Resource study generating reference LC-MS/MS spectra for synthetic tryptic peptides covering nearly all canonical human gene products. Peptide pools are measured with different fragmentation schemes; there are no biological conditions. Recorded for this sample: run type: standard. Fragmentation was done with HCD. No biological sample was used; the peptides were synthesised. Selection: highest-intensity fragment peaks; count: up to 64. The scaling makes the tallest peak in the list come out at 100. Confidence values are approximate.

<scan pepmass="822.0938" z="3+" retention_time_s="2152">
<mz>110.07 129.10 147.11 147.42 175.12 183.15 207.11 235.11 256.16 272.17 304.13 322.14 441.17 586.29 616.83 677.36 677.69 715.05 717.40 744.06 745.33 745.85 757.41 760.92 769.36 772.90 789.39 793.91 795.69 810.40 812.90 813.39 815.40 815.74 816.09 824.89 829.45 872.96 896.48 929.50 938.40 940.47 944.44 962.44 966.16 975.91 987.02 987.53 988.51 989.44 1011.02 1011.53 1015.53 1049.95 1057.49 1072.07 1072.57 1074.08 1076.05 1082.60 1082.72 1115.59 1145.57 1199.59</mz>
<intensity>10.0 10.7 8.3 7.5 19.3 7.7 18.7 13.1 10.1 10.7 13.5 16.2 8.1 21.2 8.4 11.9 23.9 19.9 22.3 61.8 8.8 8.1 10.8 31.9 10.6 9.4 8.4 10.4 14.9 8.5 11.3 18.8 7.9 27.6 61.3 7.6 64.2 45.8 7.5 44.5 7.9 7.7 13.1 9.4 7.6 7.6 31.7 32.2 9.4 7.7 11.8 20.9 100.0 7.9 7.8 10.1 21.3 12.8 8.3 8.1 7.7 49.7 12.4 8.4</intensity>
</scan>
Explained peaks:
  110.07 imm H
  175.12 y1
  207.11 a2
  235.11 b2
  304.13 b3-H2O
  322.14 b3
  715.05 y19 3+
  717.40 y12 2+
  744.06 y20 3+
  760.92 y13 2+
  816.09 precursor-H2O 3+
  829.45 y14 2+
  872.96 y15 2+
  929.50 y16 2+
  944.44 b9
  987.02 y17 2+
  1015.53 y18 2+
  1072.07 y19 2+
  1072.57 y19 2+ M+1
  1115.59 y20 2+
  1145.57 b21 2+
Match: SFSLGDLSHSPQTAQHVERIVR
Match confidence: good, 90%
Modified residues: none
Elemental formula: C106H170N34O34
Precursor error: -0.9 ppm
Cleavages seen: 10 of 21
Neutral mass: 2463.260 Da
Order taken from the database: S1-F2, P11-V21